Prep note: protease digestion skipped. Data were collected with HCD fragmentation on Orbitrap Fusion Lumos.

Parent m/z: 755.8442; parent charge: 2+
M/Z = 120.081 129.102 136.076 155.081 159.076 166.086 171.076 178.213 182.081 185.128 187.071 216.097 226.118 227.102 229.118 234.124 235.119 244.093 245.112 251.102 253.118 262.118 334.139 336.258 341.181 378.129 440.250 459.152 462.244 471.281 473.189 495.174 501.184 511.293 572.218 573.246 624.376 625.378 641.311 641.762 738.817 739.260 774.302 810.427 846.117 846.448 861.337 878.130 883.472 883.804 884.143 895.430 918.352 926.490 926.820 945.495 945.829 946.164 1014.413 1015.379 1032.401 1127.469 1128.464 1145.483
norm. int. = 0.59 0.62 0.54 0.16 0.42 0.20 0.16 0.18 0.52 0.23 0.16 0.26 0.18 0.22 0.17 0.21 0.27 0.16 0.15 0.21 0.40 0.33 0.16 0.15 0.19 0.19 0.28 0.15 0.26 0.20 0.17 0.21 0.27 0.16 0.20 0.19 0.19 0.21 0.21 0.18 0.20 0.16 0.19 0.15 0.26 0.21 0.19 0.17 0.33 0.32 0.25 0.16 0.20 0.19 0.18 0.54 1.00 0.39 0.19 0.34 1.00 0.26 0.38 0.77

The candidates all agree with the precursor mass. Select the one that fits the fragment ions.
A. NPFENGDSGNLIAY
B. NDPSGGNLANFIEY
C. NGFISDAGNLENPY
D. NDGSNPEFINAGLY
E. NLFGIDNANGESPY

Choose A, NPFENGDSGNLIAY. b and y ions matched to peaks: 7 for A, 1 for B, 1 for C, 2 for D and 1 for E.

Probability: 0.98
Interpreted peaks:
- immonium F, 120.081
- immonium Y, 136.076
- y1, 182.081
- y2, 253.118
- b7, 774.302
- b8, 861.337
- b9, 918.352
- b10-NH3, 1015.379
- b10, 1032.401
- b11-H2O, 1127.469
- b11-NH3, 1128.464
- b11, 1145.483